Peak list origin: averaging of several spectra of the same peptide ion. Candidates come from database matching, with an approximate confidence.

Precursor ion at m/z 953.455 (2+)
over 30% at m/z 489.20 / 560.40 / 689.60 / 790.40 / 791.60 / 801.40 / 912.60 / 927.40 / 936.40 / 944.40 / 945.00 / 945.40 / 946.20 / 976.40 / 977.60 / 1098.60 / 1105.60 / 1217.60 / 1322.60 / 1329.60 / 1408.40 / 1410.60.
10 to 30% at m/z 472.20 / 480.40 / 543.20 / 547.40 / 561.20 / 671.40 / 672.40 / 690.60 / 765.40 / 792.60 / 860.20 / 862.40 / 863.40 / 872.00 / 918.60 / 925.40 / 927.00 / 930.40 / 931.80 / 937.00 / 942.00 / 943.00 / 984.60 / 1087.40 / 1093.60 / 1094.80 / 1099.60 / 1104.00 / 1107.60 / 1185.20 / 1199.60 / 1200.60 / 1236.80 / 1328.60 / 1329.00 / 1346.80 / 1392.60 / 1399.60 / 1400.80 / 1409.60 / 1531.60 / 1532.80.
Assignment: GTILISSEEGETEANNNK
Est. probability: 0.99
Modified residues: none | Molecular formula: C77H128N22O34 | Cleavages seen: 9 of 17 | Protein: SUMO-activating enzyme subunit 2 (uba2, Q7SXG4) | Position in protein: 492-509
Peak identities:
790.40 → y7+
1105.60 → y10+
976.40 → y9+
944.40 → parent-H2O++
1098.60 → b11-H2O+
689.60 → y6+
560.40 → y5+
1217.60 → b12+
1408.40 → y13+
801.40 → b8+
791.60 → y7+ iso1
489.20 → y4+
1346.80 → b13+
672.40 → b7+
1328.60 → b13-H2O+
930.40 → b9+
1087.40 → y10-H2O+
1409.60 → y13+ iso1
1531.60 → b15+
1199.60 → b12-H2O+
472.20 → y4-NH3+
690.60 → y6+ iso1
671.40 → y6-H2O+
1399.60 → b14-H2O+
1099.60 → b11-H2O+ iso1
543.20 → y5-NH3+
480.40 → b5-H2O+

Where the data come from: Sample source (organism): Danio rerio. Tandem mass spectra were obtained by CID. Expect fragment mass errors of up to 0.5 m/z.